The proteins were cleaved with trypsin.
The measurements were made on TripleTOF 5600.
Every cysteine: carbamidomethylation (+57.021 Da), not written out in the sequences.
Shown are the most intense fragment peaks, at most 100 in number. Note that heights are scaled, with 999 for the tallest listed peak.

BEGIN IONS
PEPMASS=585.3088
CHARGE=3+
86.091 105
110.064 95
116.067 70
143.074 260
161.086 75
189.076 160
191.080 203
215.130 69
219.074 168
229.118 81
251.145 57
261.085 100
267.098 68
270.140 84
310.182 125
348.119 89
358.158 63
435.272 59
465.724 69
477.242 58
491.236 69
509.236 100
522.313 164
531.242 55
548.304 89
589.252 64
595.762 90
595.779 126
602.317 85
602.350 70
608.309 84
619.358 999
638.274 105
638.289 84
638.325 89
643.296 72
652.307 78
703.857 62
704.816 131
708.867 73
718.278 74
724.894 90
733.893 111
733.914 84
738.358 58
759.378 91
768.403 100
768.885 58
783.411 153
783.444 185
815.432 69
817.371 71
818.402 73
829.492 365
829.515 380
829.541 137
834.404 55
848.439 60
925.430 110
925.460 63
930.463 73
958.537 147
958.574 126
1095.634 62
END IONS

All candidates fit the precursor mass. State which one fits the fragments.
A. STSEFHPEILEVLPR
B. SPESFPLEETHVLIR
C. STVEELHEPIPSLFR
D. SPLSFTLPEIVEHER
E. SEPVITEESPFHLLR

Answer C: STVEELHEPIPSLFR. The number of matched b and y ions is 1 for A, 0 for B, 10 for C, 0 for D and 0 for E.

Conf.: 99%
Assignments: b(3)-18 at 270.140, y(5)(2+) at 310.182, y(3) at 435.272, int(EELH) at 509.236, y(4) at 522.313, y(9)(2+) at 548.304, y(5) at 619.358, y(12)(2+) at 733.893, y(13)(2+) at 783.411, y(7) at 829.492, b(8) at 925.430, y(8) at 958.537